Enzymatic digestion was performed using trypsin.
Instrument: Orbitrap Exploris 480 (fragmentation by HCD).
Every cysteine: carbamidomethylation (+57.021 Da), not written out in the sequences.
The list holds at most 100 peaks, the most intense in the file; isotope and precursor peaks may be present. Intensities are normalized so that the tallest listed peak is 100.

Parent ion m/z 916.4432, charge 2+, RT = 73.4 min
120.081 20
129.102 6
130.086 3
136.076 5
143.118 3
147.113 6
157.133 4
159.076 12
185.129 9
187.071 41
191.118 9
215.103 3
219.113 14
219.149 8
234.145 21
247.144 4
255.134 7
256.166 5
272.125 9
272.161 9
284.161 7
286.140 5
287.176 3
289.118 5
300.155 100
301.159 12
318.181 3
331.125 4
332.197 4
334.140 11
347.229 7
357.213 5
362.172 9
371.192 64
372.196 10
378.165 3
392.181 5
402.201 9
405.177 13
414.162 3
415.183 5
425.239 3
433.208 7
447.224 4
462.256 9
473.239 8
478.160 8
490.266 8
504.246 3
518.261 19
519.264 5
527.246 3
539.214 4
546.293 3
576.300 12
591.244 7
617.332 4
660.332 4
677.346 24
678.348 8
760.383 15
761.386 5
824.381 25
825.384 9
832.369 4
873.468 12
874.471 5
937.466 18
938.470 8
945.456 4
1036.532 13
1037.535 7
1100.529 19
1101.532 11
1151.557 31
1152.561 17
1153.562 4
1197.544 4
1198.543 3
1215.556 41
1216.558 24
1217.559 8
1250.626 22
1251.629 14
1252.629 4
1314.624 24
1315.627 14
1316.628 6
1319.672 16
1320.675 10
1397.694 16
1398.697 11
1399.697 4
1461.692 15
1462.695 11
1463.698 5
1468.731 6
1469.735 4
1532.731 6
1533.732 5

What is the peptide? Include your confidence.
DALAFVDYLM(+15.99)TNDISK (near certain)

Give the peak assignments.
300.155: b3
371.192: b4
187.071: b2
1215.556: y10
1151.557: y10-64
824.381: y7
1314.624: y11
677.346: y6
1216.558: y10 M+1
1250.626: y11-64
234.145: y2
120.081: F immonium
518.261: b5
1100.529: y9
937.466: y8
1152.561: y10-64 M+1
1397.694: y12-64
760.383: y7-64
1461.692: y12
1315.627: y11 M+1
219.113: internal AF
1251.629: y11-64 M+1
1036.532: y9-64
301.159: b3 M+1
576.300: y5
873.468: y8-64
159.076: a2
1462.695: y12 M+1
1101.532: y9 M+1
1398.697: y12-64 M+1
372.196: b4 M+1
185.129: internal AL
362.172: internal FVD
272.161: a3
191.118: internal AF-28
462.256: y4
825.384: y7 M+1
219.149: internal FV-28
490.266: a5
478.160: internal M(+15.99)TND
938.470: y8 M+1
1217.559: y10 M+2
678.348: y6 M+1
433.208: internal AFVD
1037.535: y9-64 M+1
347.229: y3
1468.731: y13-64
147.113: y1
129.102: y1-18
1316.628: y11 M+2
1532.731: y13
761.386: y7-64 M+1
136.076: Y immonium
874.471: y8-64 M+1
519.264: b5 M+1
1463.698: y12 M+2
256.166: internal ALA
392.181: internal DYL
1533.732: y13 M+1
539.214: internal DYLM(+15.99)
157.133: internal AL-28
1469.735: y13-64 M+1
1153.562: y10-64 M+2
1399.697: y12-64 M+2
1252.629: y11-64 M+2
247.144: internal FV
617.332: b6
331.125: internal TND
332.197: internal LAF
1197.544: y10-18
215.103: internal VD
1198.543: y10-18 M+1
130.086: y1-17
378.165: internal VDY
318.181: internal AFV

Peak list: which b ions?
b2, b3, b4, b5 and b6.